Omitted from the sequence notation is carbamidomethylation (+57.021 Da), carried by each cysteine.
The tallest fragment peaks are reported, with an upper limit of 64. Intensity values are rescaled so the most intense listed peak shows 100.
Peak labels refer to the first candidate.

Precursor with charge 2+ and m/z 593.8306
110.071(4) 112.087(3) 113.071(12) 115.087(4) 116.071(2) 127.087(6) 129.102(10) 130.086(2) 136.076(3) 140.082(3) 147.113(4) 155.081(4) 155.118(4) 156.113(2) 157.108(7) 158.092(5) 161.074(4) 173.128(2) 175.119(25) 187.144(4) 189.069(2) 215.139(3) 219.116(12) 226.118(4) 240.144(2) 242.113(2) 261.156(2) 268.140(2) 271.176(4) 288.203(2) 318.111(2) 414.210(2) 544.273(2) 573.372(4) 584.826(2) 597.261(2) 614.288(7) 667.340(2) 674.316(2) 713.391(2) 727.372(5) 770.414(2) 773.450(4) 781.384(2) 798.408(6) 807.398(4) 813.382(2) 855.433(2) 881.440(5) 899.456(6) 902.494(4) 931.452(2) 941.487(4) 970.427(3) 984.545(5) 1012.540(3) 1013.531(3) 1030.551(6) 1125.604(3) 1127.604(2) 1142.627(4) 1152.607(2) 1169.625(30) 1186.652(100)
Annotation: 175.119 -> y1, 288.203 -> y2, 573.372 -> y5, 773.450 -> y7, 902.494 -> y8, 1030.551 -> y9, 414.210 -> b3, 614.288 -> b5, 727.372 -> b6, 798.408 -> b7, 899.456 -> b8, 1012.540 -> b9, 157.108 -> y1-H2O, 158.092 -> y1-NH3, 271.176 -> y2-NH3, 1013.531 -> y9-NH3, 268.140 -> b2-NH3, 597.261 -> b5-NH3, 781.384 -> b7-NH3, 881.440 -> b8-H2O, 770.414 -> a7, 984.545 -> a9, 584.826 -> precursor-H2O²⁺, 1186.652 -> precursor, 112.087 -> imm(R-NH3)
Top hit: RQEAELATLR (confident, 99%)
PTMs: none; Elemental formula: C49H87N17O17; Monoisotopic mass: 1185.6466 Da; Precursor mass error: +0.1 ppm; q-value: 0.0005; Neutral mass: 1185.647 Da; Stretches of unproven order: A4-E5

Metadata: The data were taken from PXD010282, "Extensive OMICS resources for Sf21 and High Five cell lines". The study covers Spodoptera frugiperda and Trichoplusia ni. Sample conditions: strain: Sf21; material: cells; extract: tryptic peptides, high pH reversed-phase prefractionated; method: MaxQuant Andromeda peak list, HCD FTMS. Enzyme: trypsin. Processing: isotope clusters collapsed and converted to charge 1; other peaks left as measured.